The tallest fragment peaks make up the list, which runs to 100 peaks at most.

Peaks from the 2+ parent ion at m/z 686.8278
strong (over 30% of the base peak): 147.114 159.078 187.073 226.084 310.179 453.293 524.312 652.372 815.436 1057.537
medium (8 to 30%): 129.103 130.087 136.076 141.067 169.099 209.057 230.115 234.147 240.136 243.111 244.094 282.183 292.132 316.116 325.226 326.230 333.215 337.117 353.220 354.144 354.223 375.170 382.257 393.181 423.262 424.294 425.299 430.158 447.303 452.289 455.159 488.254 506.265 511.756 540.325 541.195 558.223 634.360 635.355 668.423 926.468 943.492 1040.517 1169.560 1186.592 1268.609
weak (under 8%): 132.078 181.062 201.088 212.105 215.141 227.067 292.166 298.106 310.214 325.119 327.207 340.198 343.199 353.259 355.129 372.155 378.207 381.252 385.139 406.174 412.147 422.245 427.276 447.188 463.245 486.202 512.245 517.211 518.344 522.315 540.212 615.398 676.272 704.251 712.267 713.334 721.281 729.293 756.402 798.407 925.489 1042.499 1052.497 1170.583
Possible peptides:
* DAENQYQTLYK [near certain, 99%]
Mods: none; Formula: C60H89N15O22; Theoretical neutral mass: 1371.6307 Da; Cleavages seen: 9 of 10; From protein: Receptor tyrosine-protein kinase erbB-3 (ERBB3, P21860); Residues: 41-51; Species: Homo sapiens; Order not shown by the fragments: D1-A2
Annotation: 129.103 -> y1-H2O, 130.087 -> y1-NH3, 136.076 -> immonium Y, 147.114 -> y1, 159.078 -> a2, 187.073 -> b2, 201.088 -> internal AE, 212.105 -> internal QT-H2O, 215.141 -> internal TL, 226.084 -> internal EN-H2O, 230.115 -> internal QT, 243.111 -> internal NQ, 244.094 -> internal EN, 292.132 -> internal QY, 292.166 -> y2-H2O, 298.106 -> b3-H2O, 310.179 -> y2, 316.116 -> b3, 343.199 -> internal QTL, 354.144 -> internal ENQ-H2O, 372.155 -> internal ENQ, 375.170 -> internal YQT-H2O, 378.207 -> internal TLY, 393.181 -> internal YQT, 406.174 -> internal NQY, 412.147 -> b4-H2O, 423.262 -> y3, 430.158 -> b4, 463.245 -> y7-H2O²⁺, 506.265 -> internal YQTL, 524.312 -> y4, 540.212 -> b5-H2O, 541.195 -> b5-NH3, 558.223 -> b5, 634.360 -> y5-H2O, 652.372 -> y5, 704.251 -> b6-NH3, 721.281 -> b6, 798.407 -> y6-NH3, 815.436 -> y6, 925.489 -> y7-H2O, 926.468 -> y7-NH3, 943.492 -> y7, 1040.517 -> y8-NH3, 1057.537 -> y8, 1169.560 -> y9-NH3, 1186.592 -> y9

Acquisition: Sample organism: Homo sapiens. Fragmentation was done with HCD.